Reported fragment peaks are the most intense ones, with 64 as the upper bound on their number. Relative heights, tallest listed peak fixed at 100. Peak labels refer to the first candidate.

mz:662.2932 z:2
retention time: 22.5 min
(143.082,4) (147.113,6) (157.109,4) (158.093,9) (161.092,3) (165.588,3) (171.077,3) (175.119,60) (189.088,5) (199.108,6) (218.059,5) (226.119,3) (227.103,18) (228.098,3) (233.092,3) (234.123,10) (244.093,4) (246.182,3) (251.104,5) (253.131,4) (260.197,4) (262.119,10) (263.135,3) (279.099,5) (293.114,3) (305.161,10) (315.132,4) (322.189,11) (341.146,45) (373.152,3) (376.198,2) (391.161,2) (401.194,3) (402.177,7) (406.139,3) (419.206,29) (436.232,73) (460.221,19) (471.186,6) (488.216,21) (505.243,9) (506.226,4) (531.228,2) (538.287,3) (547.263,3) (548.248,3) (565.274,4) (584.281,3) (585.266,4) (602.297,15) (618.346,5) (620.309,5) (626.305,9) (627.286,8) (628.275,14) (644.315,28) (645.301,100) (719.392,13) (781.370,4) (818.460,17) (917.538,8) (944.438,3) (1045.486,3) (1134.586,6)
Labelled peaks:
y1+: 147.113
a2+: 251.104
y2+: 260.197
b2+: 279.099
y4+: 538.287
y6+: 781.370
y7+: 944.438
y8+: 1045.486
Suggested sequence: YDTYNEYDLK [fairly confident]
Modifications: none; Formula: C60H82N12O22; Calculated monoisotopic mass: 1322.5667 Da; Precursor error: +3.9 ppm; Share of listed intensity explained: 5%; Cleavages seen: 6 of 9; Precursor neutral mass: 1322.572 Da; Residues whose order the peaks leave open: Y1-D2, N5-E6, Y7-D8

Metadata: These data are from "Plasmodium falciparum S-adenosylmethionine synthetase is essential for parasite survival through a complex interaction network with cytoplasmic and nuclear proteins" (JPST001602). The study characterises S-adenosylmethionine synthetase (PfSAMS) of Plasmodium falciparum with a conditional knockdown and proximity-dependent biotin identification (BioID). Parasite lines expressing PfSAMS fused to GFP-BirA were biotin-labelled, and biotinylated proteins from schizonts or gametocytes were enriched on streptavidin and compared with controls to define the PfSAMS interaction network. The sample: organism: Plasmodium falciparum; strain: NF54; extract: streptavidin pull-down of biotinylated proteins; method: nanoLC-MS/MS Orbitrap Exploris 480 DDA positive mode. Proteins were cut into peptides with trypsin. Peptides were fragmented with HCD.